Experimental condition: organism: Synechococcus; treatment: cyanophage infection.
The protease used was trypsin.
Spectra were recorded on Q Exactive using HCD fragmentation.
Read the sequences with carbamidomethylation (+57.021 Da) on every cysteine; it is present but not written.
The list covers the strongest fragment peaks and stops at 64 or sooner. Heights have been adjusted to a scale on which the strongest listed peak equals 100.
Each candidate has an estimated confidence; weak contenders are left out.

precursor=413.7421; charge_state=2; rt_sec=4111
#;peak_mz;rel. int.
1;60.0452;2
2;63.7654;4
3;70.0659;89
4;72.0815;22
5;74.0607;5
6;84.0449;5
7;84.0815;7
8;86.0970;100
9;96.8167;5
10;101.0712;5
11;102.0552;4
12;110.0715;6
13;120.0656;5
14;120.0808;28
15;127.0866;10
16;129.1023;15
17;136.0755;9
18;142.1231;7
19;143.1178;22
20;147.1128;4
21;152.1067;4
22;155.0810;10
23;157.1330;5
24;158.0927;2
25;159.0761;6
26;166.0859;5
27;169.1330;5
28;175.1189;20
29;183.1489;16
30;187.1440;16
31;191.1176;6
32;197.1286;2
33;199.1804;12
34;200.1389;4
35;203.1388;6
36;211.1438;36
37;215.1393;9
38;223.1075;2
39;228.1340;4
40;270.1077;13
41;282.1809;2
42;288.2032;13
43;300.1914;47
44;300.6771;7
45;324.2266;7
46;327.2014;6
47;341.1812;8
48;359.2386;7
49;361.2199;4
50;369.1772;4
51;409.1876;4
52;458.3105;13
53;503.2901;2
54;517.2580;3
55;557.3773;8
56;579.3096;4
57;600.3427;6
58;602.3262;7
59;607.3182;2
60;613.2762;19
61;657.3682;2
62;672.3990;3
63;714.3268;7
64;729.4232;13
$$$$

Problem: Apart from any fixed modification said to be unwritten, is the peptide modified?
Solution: No, none to report.

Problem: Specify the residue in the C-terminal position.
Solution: R (arginine).

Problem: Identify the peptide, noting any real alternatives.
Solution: PGDVVAIR (prob. 99%)

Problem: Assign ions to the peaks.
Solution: 175.1189 -> y1, 288.2032 -> y2, 359.2386 -> y3, 458.3105 -> y4, 557.3773 -> y5, 672.3990 -> y6, 729.4232 -> y7, 155.0810 -> b2, 270.1077 -> b3, 369.1772 -> b4, 158.0927 -> y1-NH3, 127.0866 -> a2, 341.1812 -> a4, 70.0659 -> P immonium, 72.0815 -> V immonium, 86.0970 -> L/I immonium